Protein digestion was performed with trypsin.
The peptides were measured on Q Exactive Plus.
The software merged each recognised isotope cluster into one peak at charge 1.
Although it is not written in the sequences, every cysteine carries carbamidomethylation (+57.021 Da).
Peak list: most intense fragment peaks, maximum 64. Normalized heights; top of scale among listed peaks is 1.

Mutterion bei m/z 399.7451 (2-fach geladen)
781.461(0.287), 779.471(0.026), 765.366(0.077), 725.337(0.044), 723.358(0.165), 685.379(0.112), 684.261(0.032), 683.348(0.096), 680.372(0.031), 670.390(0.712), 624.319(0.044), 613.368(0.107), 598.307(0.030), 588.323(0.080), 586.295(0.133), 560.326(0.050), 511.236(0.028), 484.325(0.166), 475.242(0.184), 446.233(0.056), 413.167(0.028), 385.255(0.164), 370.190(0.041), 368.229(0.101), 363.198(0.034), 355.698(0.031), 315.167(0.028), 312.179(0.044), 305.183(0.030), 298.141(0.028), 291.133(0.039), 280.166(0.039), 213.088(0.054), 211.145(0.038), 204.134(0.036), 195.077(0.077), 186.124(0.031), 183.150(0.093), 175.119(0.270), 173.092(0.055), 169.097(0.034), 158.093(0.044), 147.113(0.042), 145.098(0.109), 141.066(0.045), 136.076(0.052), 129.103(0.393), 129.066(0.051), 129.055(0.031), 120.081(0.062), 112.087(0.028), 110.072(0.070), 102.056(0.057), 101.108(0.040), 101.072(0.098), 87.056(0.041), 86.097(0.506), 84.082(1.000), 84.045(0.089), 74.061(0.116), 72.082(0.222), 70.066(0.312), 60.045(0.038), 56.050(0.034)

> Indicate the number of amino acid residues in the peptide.
Residue count: 7.

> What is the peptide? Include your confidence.
  KGEVPLR | 99%

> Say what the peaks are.
imm(P) (70.066), imm(V) (72.082), imm(E-H2O) (84.045), imm(K-NH3) (84.082), imm(L/I) (86.097), a1 (101.108), imm(E) (102.056), imm(R-NH3) (112.087), y1-NH3 (158.093), b2-NH3 (169.097), y1 (175.119), b2 (186.124), b3-NH3 (298.141), b3 (315.167), y3-NH3 (368.229), y3 (385.255), y4 (484.325), y5 (613.368), y6 (670.390)

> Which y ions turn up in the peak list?
y1, y3, y4, y5 and y6.

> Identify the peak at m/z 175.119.
m/z 175.119 is y1: the last residue (R), charge 1+.

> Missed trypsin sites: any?
Yes; the enzyme missed 1, after K1.